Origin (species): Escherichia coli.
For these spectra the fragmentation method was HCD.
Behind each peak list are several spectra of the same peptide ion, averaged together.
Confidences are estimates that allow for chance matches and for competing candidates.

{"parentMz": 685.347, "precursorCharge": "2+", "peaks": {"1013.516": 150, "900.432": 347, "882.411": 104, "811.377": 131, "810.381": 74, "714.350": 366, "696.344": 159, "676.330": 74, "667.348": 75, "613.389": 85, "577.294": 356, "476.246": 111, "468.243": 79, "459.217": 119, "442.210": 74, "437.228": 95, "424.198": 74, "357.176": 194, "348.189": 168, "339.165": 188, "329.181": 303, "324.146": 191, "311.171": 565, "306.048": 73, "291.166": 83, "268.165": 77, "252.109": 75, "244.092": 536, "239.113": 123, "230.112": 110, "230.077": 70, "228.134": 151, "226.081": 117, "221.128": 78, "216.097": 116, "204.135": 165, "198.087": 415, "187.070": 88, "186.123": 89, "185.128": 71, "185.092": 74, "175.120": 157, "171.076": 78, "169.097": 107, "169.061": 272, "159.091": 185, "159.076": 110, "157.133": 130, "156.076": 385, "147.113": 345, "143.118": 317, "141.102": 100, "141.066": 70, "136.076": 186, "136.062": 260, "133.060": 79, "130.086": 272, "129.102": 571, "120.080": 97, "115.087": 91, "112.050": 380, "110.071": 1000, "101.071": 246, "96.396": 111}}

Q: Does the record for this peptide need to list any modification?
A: No reportable modification.

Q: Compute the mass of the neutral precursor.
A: That works out to 1368.679 Da: (m/z − 1.00728) × 2.

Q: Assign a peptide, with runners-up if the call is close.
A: EGGIIWHTQGSGK
Match confidence: high
Competing matches: nothing close

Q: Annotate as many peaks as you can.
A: imm(Q) = 101.071 | imm(H) = 110.071 | y1-H2O = 129.102 | y1-NH3 = 130.086 | y1 = 147.113 | a2 = 159.076 | imm(W) = 159.091 | b2-H2O = 169.061 | y2-H2O = 186.123 | b2 = 187.070 | y2 = 204.135 | a3 = 216.097 | b3-H2O = 226.081 | internal GGI = 228.134 | internal TQ = 230.112 | internal HT = 239.113 | b3 = 244.092 | y3 = 291.166 | internal WH = 324.146 | a4 = 329.181 | b4-H2O = 339.165 | y4 = 348.189 | b4 = 357.176 | internal HTQG = 424.198 | internal IWH = 437.228 | y8-NH3^2+ = 442.210 | y5-NH3 = 459.217 | y5 = 476.246 | y6 = 577.294 | y7-H2O = 696.344 | y7 = 714.350 | y8 = 900.432 | y9 = 1013.516

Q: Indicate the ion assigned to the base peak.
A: That peak, m/z 110.071, is imm(H): the immonium ion of histidine.